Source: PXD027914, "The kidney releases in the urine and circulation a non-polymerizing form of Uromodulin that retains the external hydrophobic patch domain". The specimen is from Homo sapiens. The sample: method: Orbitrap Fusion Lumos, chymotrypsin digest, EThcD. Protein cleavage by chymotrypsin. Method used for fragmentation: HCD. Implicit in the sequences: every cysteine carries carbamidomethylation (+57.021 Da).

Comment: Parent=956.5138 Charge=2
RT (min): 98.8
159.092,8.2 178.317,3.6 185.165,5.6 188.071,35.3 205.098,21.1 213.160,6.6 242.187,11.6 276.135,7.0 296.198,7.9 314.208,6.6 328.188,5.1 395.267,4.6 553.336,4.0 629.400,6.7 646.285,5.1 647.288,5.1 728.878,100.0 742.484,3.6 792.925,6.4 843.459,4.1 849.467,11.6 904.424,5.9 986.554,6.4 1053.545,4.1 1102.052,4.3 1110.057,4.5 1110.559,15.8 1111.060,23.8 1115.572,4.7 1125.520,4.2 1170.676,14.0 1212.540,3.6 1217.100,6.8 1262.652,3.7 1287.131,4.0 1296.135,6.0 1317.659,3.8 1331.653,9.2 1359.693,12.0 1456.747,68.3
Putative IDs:
  VDLKPPFGGSAPSERLEL 0.90
Modifications: none | Molecular formula: C86H138N22O27 | Explained intensity: 53% | Bonds covered: 7 of 17 | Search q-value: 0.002 | Protein match: Alpha-1B-glycoprotein (A1BG, P04217) | Residues: 377-394 | Taxon: Homo sapiens | Precursor neutral mass: 1911.013 Da | Stretches of unproven order: V1-D2, G8-A11, P12-L18
Fragment annotation:
- 205.10: int(FG)
- 242.19: int(LK)
- 328.19: b3
- 553.34: b5
- 728.88: y14^2
- 792.93: y15^2
- 843.46: y7
- 849.47: y16^2
- 1115.57: y11
- 1262.65: y12
- 1359.69: y13
- 1456.75: y14